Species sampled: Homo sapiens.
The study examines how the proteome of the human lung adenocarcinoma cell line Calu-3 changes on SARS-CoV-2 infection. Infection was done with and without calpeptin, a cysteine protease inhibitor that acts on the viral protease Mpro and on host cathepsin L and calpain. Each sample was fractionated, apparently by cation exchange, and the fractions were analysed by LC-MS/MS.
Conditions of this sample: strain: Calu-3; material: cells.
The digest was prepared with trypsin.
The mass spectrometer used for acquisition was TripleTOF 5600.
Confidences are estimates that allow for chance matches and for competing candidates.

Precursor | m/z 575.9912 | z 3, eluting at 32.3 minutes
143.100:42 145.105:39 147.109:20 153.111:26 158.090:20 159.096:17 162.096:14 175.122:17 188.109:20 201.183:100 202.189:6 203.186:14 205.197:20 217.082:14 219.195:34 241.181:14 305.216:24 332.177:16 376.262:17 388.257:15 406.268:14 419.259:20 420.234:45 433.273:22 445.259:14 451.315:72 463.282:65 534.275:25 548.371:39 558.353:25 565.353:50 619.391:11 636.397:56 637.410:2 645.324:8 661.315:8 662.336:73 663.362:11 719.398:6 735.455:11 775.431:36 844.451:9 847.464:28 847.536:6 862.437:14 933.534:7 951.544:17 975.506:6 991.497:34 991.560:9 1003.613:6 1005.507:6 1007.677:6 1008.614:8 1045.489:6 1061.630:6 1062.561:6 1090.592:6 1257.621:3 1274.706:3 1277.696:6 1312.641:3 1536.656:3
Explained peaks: y1 +K[iTRAQ8plex] = 451.315, y2 +N = 565.353, y3 +A = 636.397, y4 +V = 735.455, y6 +SE = 951.544, b1 +[iTRAQ8plex]-D = 420.234, b2 +N = 534.275, b3 +Q = 662.336, b4 +L = 775.431, b5 +S = 862.437, b6 +E = 991.497, y5-NH3 = 847.464, y6-H2O = 933.534, b3-NH3 = 645.324, b5-H2O = 844.451, b9-H2O = 1257.621
Suggested sequence: [iTRAQ8plex]-DNQLSEVANK[iTRAQ8plex] (very strong)
Elemental formula: C59[13C]14H124N20[15N]2O25; Monoisotopic mass: 1724.9518 Da; Backbone bonds with an ion: 9 of 9; Species: Homo sapiens; Measured neutral mass: 1724.952 Da